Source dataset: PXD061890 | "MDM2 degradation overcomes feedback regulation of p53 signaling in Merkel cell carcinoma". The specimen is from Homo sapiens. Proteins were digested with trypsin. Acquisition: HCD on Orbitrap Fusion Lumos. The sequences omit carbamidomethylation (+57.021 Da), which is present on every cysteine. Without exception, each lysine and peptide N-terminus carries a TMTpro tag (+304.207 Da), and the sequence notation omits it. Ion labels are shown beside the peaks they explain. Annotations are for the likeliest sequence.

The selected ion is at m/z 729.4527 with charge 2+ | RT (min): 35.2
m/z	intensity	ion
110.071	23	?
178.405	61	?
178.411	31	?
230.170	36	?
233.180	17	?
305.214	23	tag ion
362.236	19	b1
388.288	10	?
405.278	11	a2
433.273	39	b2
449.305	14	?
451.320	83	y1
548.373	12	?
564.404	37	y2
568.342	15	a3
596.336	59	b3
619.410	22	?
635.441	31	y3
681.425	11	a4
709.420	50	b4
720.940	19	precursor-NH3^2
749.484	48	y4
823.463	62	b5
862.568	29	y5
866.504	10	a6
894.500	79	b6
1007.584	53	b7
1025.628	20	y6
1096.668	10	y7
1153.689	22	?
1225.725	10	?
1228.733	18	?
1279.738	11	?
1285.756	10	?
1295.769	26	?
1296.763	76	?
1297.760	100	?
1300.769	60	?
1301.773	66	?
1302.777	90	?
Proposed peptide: GAYLNALK
ID confidence: 98%
Close rivals: none
Modifications: only the fixed ones
Molecular formula: C55[13C]14H114N12[15N]4O17
Monoisotopic mass: 1456.8899 Da
Error: +0.7 ppm
Intensity explained: 50%
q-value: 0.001
Observed mass: 1456.891 Da